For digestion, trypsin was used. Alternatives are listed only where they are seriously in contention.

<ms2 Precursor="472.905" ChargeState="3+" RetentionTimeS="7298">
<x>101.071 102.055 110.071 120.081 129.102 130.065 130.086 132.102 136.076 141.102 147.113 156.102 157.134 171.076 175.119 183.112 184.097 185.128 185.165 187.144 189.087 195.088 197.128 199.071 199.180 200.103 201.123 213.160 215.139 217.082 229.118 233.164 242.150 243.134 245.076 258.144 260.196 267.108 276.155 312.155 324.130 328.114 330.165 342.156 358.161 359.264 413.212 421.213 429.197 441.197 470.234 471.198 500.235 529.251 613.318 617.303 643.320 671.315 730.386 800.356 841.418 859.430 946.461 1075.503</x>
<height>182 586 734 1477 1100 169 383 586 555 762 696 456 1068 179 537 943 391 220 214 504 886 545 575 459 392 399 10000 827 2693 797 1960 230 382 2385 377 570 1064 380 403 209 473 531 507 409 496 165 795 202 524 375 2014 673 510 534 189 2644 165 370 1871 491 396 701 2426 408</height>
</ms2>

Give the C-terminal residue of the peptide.
Lysine, K.

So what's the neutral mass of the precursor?
1415.693 Da, where the mass equals 3 times (m/z − 1.00728).

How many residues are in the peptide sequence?
It contains 12 residues.

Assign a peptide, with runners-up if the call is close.
DLIESELFGHEK (high, 98%)

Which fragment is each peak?
147.113: y1
276.155: y2
413.212: y3
470.234: y4
617.303: y5
730.386: y6
859.430: y7
946.461: y8
1075.503: y9
229.118: b2
129.102: y1-H2O
130.086: y1-NH3
258.144: y2-H2O
841.418: y7-H2O
421.213: y7-H2O 2+
529.251: y9-H2O 2+
201.123: a2
189.087: int ES-CO
195.088: int GH
199.071: int ES-H2O
215.139: int IE-CO
217.082: int ES
243.134: int IE
267.108: int HE
312.155: int IES-H2O
324.130: int GHE
330.165: int IES
342.156: int FGH
471.198: int FGHE
102.055: immonium E
110.071: immonium H
120.081: immonium F

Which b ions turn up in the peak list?
b2.

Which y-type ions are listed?
y1, y2, y3, y4, y5, y6, y7, y8 and y9.